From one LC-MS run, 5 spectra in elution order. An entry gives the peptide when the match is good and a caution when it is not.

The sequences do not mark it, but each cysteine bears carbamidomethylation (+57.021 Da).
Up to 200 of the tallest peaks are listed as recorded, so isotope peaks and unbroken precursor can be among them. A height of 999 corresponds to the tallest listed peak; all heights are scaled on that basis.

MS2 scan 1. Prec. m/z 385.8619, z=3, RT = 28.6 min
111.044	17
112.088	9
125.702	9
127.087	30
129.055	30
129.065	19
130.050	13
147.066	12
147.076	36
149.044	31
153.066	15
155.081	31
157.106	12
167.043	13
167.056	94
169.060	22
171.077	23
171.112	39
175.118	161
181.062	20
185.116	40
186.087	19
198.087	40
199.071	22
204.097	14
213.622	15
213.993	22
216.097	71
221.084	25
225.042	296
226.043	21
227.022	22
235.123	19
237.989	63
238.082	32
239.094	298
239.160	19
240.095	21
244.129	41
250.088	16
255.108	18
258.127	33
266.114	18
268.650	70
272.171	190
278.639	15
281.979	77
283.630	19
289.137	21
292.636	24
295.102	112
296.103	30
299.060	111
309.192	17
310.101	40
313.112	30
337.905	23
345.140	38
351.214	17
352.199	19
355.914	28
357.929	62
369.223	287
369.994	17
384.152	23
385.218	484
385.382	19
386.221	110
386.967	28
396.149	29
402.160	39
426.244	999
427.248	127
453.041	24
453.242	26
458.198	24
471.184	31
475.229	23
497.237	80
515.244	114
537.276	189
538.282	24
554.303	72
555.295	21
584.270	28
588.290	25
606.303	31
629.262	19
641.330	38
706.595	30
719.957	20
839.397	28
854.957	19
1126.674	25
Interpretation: LGQSESQGPPR
Match confidence: 0.99
Elemental formula: C47H78N16O18; Bond coverage: 7 of 10; Source protein: 26S proteasome non-ATPase regulatory subunit 9 (PSMD9, O00233); Order not fixed by the main ion series: L1-G2, Q3-E5
Assigned peaks:
y_4	426.244
y_3	369.223
y_2	272.171
y_5-NH3	537.276
y_1	175.118
y_4 13C	427.248
b_5	515.244
b_5-H2O	497.237
y_5	554.303
QS internal	216.097
y_3^2	185.116
QS-H2O internal	198.087
GQSE internal	402.160
b_2	171.112
QSE internal	345.140
y_6	641.330
GP internal	155.081
GP-CO internal	127.087
b_6-H2O	584.270
y_8-H2O	839.397
y_5-NH3 13C	538.282
GQ internal	186.087
y_3-NH3	352.199
y_3-H2O	351.214
y_1-H2O	157.106
Imm-R-NH3	112.088

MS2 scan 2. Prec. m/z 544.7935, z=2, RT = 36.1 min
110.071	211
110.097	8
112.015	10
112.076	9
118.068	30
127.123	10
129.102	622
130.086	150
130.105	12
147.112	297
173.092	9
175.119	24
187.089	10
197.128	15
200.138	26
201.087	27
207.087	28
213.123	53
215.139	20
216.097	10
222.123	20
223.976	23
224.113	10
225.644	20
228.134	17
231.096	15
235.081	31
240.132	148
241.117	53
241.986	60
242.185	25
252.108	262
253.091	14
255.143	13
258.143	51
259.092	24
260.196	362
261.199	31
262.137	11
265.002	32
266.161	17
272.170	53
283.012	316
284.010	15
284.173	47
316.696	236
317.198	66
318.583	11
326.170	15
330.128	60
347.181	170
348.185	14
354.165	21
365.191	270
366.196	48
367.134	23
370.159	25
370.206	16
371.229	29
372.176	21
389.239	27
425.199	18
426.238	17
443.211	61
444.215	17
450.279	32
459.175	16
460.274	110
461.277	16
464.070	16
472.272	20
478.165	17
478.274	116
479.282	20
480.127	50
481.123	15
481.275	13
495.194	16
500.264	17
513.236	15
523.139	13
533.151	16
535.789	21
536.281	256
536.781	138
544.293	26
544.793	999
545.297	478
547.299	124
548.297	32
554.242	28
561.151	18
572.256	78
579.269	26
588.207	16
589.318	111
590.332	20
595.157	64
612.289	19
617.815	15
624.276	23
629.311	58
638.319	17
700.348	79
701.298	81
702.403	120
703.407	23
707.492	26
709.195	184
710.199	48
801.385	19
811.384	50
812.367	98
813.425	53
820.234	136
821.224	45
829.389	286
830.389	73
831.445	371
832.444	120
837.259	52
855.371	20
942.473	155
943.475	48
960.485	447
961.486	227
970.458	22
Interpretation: KEEIEAQ[Deamidated]IK
Match confidence: 0.99
Elemental formula: C47H81N11O18; Bond coverage: 8 of 8; Source protein: 26S proteasome non-ATPase regulatory subunit 9 (PSMD9, O00233); Order not fixed by the main ion series: none
Assigned peaks:
precursor^2	544.793
y_1-H2O	129.102
precursor^2 13C	545.297
y_8	960.485
y_7	831.445
y_2	260.196
y_1	147.112
b_7	829.389
precursor-NH3^2	536.281
y_8 13C	961.486
b_8	942.473
y_1-NH3	130.086
b_2-H2O	240.132
precursor-NH3^2 13C	536.781
y_6	702.403
y_7 13C	832.444
y_5	589.318
y_4	460.274
b_7-NH3	812.367
b_6	700.348
b_7 13C	830.389
EIEA internal	443.211
EAQ[Deamidated] internal	330.128
b_5	629.311
y_7-H2O	813.425
b_2-NH3	241.117
b_2	258.143
b_7-H2O	811.384
b_8 13C	943.475
y_2 13C	261.199
y_3-H2O	371.229
EA internal	201.087
y_3	389.239
b_3-NH3	370.159
y_2-H2O	242.185
EE internal	259.092
y_6 13C	703.407
precursor-H2O^2	535.789
EEI internal	372.176
EEI-H2O internal	354.165
a_4	472.272
b_5-NH3	612.289
EIEA internal 13C	444.215
b_4	500.264
y_4 13C	461.277
EE-CO internal	231.096
y_1-H2O 13C	130.105
EA-CO internal	173.092

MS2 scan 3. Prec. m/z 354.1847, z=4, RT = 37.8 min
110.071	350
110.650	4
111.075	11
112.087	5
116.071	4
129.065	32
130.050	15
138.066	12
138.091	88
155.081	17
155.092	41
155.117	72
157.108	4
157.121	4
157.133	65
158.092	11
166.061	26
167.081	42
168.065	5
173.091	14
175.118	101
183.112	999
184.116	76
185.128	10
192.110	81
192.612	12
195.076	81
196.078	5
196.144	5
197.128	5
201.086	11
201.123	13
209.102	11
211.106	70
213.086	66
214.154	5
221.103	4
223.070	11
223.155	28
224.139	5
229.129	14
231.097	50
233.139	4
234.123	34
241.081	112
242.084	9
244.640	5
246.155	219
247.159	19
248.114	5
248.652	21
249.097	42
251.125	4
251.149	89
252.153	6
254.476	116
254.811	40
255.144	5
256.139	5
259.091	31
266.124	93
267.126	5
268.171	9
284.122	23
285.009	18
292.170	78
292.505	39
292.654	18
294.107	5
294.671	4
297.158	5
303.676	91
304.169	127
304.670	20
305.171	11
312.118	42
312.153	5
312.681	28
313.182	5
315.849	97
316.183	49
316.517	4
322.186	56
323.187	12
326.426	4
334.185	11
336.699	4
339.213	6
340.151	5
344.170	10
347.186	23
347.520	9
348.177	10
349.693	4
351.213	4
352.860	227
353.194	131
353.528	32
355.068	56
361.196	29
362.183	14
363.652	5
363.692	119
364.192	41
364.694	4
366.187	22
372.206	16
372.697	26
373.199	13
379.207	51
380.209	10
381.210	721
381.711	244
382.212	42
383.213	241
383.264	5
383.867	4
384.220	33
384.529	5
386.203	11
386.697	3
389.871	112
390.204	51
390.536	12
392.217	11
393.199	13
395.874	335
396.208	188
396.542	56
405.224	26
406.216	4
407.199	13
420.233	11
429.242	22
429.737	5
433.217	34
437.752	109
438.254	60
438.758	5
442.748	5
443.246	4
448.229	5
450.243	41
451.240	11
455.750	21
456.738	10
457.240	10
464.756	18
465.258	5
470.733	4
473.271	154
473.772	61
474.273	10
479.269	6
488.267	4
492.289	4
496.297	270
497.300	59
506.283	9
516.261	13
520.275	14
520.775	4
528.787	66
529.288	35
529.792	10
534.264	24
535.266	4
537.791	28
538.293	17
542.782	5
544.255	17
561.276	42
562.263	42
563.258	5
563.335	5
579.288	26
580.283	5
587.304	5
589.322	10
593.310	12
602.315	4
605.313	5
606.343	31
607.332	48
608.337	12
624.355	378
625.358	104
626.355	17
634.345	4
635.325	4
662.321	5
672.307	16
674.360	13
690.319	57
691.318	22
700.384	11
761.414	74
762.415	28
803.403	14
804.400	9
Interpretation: [Gln->pyro-Glu]-QVEEALHQLHAR
Match confidence: 0.99
Elemental formula: C61H96N20O19; Bond coverage: 11 of 11; Source protein: 26S proteasome non-ATPase regulatory subunit 9 (PSMD9, O00233); Order not fixed by the main ion series: none
Assigned peaks:
a_2	183.112
y_6^2	381.210
y_5	624.355
Imm-H	110.071
y_4	496.297
y_6^2 13C	381.711
y_3	383.213
y_2	246.155
y_8^2	473.271
y_5-NH3^2	304.169
y_6^3	254.476
EE-H2O internal	241.081
y_7^2	437.752
y_5 13C	625.358
y_1	175.118
y_8^3	315.849
HQ internal	266.124
LH internal	251.149
y_3^2	192.110
y_7^3	292.170
a_2 13C	184.116
y_6	761.414
b_2	211.106
y_9-H2O^2	528.787
AL-CO internal	157.133
y_8^2 13C	473.772
y_7^2 13C	438.254
y_4 13C	497.300
ALH internal	322.186
LHQ internal	379.207
EE-CO internal	231.097
y_8^3 13C	316.183
y_5-NH3	607.332
y_6^2 13C2	382.212
ALHQ internal	450.243
y_6^3 13C	254.811
y_7^3 13C	292.505
y_9-H2O^2 13C	529.288
y_3 13C	384.220
EE internal	259.091
y_9^2	537.791
y_6 13C	762.415
LH-CO internal	223.155
y_5^2	312.681
y_6-NH3^2	372.697
y_7-NH3^2	429.242
y_3-NH3	366.187
y_4^2	248.652
y_5-NH3^2 13C	304.670
y_2 13C	247.159
y_8-NH3^2	464.756
y_9^2 13C	538.293
y_2-NH3	229.129
EA-CO internal	173.091
b_9^2	516.261
y_6-NH3^2 13C	373.199
y_10-H2O^2	593.310
ALH internal 13C	323.187
y_5-NH3 13C	608.337
y_3^2 13C	192.612
y_5-NH3^2 13C2	305.171
Imm-H 13C	111.075
HA internal	209.102
EA internal	201.086
y_1-NH3	158.092
AL internal	185.128
y_9-H2O^2 13C2	529.792
LHQ internal 13C	380.209
y_8^2 13C2	474.273
EE-H2O internal 13C	242.084
LH internal 13C	252.153
y_4-NH3	479.269
y_6^3 13C2	255.144
y_5^2 13C	313.182
a_3	312.153
HQ internal 13C	267.126
b_3	340.151
y_7^2 13C2	438.758
Imm-R-NH3	112.087
y_8-NH3^2 13C	465.258
y_1-H2O	157.108
y_11^4	326.426
y_10^2	602.315
y_8^3 13C2	316.517
LHQL internal	492.289

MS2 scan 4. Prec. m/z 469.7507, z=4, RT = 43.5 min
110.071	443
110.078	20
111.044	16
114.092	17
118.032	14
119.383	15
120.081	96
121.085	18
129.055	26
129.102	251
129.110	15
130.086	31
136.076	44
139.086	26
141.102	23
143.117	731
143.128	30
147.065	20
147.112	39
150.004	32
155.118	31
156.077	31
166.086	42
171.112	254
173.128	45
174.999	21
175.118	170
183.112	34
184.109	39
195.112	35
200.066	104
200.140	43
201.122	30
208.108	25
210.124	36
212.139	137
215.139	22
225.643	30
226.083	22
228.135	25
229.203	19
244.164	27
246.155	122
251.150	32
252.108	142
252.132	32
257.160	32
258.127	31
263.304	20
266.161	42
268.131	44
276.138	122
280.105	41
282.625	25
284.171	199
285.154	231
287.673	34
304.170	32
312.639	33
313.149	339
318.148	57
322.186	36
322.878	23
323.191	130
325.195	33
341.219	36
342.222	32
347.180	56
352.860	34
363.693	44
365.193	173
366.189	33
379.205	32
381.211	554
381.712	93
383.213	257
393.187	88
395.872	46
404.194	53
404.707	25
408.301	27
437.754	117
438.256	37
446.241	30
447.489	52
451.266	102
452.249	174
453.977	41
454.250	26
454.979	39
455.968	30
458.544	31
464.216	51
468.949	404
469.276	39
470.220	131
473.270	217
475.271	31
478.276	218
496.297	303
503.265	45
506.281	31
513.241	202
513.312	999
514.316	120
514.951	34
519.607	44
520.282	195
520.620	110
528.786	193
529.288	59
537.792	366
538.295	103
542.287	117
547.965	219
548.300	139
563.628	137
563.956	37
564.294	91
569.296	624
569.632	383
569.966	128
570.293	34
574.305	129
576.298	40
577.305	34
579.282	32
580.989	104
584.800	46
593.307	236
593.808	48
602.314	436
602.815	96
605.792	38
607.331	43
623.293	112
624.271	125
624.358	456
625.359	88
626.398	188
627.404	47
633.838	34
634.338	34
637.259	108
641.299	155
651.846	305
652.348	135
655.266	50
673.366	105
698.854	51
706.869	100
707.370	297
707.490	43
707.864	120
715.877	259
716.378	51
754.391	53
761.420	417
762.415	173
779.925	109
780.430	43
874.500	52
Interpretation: AVM[Oxidation]KQVEEALHQLHAR
Match confidence: 0.99
Elemental formula: C80H134N26O24S; Bond coverage: 14 of 15; Source protein: 26S proteasome non-ATPase regulatory subunit 9 (PSMD9, O00233); Order not fixed by the main ion series: A1-V2
Assigned peaks:
a_2	143.117
y_14^3	569.296
y_6^2	381.211
y_5	624.358
Imm-H	110.071
y_10^2	602.314
y_6	761.420
y_14^3 13C	569.632
y_9^2	537.792
y_11^2	651.846
y_4	496.297
y_12-NH3^2	707.370
y_12^2	715.877
y_3	383.213
b_2	171.112
y_10-H2O^2	593.307
y_8^2	473.270
y_13^3	520.282
y_9-H2O^2	528.786
y_1	175.118
y_11^2 13C	652.348
b_5	574.305
y_14^3 13C2	569.966
y_2	246.155
M[Oxidation]K internal	276.138
y_7^2	437.754
y_13^3 13C	520.620
y_13^2	779.925
b_6	673.366
y_9^2 13C	538.295
y_12-H2O^2	706.869
y_10^2 13C	602.815
y_6^2 13C	381.712
y_5 13C	625.359
y_9-H2O^2 13C	529.288
b_3	318.148
M[Oxidation]KQ internal	404.194
y_7	874.500
y_12^2 13C	716.378
y_10-H2O^2 13C	593.808
VM[Oxidation]KQ internal	503.265
QV-CO internal	200.140
y_13^2 13C	780.430
y_5-NH3	607.331
y_7^2 13C	438.256
ALH internal	322.186
y_3-NH3	366.189
KQ internal	257.160
y_5-NH3^2	304.170
LHQ internal	379.205
LH internal	251.150
b_4	446.241
QV internal	228.135

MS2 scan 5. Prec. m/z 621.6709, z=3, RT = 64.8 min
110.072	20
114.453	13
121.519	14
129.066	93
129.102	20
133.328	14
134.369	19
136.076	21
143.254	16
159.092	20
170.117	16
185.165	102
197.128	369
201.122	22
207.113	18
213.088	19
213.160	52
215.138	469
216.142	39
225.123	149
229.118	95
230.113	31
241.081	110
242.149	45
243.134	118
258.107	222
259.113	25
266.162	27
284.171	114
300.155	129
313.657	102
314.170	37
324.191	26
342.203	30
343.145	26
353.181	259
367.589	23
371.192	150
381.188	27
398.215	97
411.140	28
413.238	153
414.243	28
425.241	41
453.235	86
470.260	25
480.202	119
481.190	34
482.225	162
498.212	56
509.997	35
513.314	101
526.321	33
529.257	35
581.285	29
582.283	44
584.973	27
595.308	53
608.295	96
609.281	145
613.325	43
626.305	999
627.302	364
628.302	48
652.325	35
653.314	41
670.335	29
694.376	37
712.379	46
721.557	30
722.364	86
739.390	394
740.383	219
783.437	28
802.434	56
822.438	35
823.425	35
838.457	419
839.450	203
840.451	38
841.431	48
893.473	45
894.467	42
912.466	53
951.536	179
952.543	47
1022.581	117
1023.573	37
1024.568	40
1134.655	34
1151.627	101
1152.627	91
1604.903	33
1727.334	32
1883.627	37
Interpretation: Q[Deamidated]IQELVEAIVLPMNHK
Match confidence: 0.80
Next best: QIQ[Deamidated]ELVEAIVLPMNHK 0.20
The peaks do not settle the modification site.
Source protein: 26S proteasome regulatory subunit 6A (PSMC3, P17980)
Assigned peaks (top candidate):
y_5	626.305
a_2	215.138
y_7	838.457
y_6	739.390
b_3-H2O	353.181
QE internal	258.107
y_8	951.536
b_4-H2O	482.225
LVEA internal	413.238
b_3	371.192
b_2-H2O	225.123
y_5-NH3	609.281
VEA internal	300.155
PMNH internal	480.202
b_2	243.134
y_9	1022.581
y_2	284.171
y_5^2	313.657
LV-CO internal	185.165
y_10	1151.627
y_3	398.215
VE internal	229.118
y_10 13C	1152.627
y_6-NH3	722.364
y_14-NH3^2	802.434
b_8	912.466
b_5-H2O	595.308
LV internal	213.160
b_7	841.431
y_8 13C	952.543
b_6	712.379
IQ internal	242.149
b_5	613.325
a_2 13C	216.142
b_6-H2O	694.376
EAI internal	314.170
y_4	529.257
b_7-H2O	823.425
QE-CO internal	230.113
ELV internal	342.203
LVEA internal 13C	414.243
y_3-NH3	381.188
y_2-H2O	266.162
ELV-H2O internal	324.191
PMN internal	343.145
QELV internal	470.260
QE internal 13C	259.113
VE-CO internal	201.122
Imm-H	110.072
y_1-H2O	129.102

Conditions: The biological source of the sample is Homo sapiens. The enzyme used for digestion was trypsin. The method of fragmentation was HCD.